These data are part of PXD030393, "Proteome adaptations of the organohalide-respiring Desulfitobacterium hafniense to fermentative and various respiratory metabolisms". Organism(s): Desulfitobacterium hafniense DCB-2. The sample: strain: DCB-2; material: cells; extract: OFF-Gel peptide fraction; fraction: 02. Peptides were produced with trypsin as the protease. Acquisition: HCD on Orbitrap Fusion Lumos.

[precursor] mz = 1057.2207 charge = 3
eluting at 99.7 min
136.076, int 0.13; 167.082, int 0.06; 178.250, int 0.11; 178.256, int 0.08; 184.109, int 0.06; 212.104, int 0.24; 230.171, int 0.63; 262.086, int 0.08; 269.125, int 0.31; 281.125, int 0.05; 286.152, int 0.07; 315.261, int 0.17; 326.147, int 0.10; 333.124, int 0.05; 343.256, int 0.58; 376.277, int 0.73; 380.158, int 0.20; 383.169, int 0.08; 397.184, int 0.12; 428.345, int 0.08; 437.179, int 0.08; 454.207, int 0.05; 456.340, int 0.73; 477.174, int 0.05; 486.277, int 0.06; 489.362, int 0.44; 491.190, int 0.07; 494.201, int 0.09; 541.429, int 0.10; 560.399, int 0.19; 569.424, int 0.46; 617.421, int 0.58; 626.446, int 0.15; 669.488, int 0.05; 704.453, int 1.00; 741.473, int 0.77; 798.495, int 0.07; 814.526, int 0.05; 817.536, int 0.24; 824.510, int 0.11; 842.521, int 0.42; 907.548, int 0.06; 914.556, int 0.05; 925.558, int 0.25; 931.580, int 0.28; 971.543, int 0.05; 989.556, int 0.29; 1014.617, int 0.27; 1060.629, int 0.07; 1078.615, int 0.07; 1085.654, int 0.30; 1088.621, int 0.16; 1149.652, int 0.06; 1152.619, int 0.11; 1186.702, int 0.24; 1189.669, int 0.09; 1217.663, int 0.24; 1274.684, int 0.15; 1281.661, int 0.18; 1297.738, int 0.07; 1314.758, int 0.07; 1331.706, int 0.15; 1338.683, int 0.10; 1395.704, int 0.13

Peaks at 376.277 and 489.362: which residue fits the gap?
The step is 113.085; leucine or isoleucine (L/I) has residue mass 113.084 and matches it.

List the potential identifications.
(tmt)-IIIGDTM(ox)YEGGPNGQQTAM(ox)NLSGALK(tmt) - very high

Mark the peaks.
376.277 [y1] | 489.362 [y2] | 560.399 [y3] | 617.421 [y4] | 704.453 [y5] | 817.536 [y6] | 931.580 [y7] | 1078.615 [y8] | 1149.652 [y9] | 343.256 [b1] | 456.340 [b2] | 569.424 [b3] | 626.446 [b4] | 741.473 [b5] | 842.521 [b6] | 989.556 [b7] | 1152.619 [b8] | 1281.661 [b9] | 1338.683 [b10] | 1395.704 [b11] | 914.556 [y7-17] | 1014.617 [y8-64] | 1085.654 [y9-64] | 1186.702 [y10-64] | 1314.758 [y11-64] | 824.510 [b6-18] | 925.558 [b7-64] | 971.543 [b7-18] | 1088.621 [b8-64] | 1217.663 [b9-64] | 1274.684 [b10-64] | 1331.706 [b11-64] | 315.261 [a1] | 428.345 [a2] | 541.429 [a3] | 814.526 [a6] | 184.109 [PN-28 internal] | 212.104 [PN internal] | 262.086 [M(ox)N internal] | 269.125 [GPN internal] | 326.147 [GGPN internal] | 333.124 [AM(ox)N internal] | 397.184 [PNGQ internal] | 136.076 [imm. Y] | 230.171 [intact tag]

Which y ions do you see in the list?
y1, y2, y3, y4, y5, y6, y7, y8 and y9.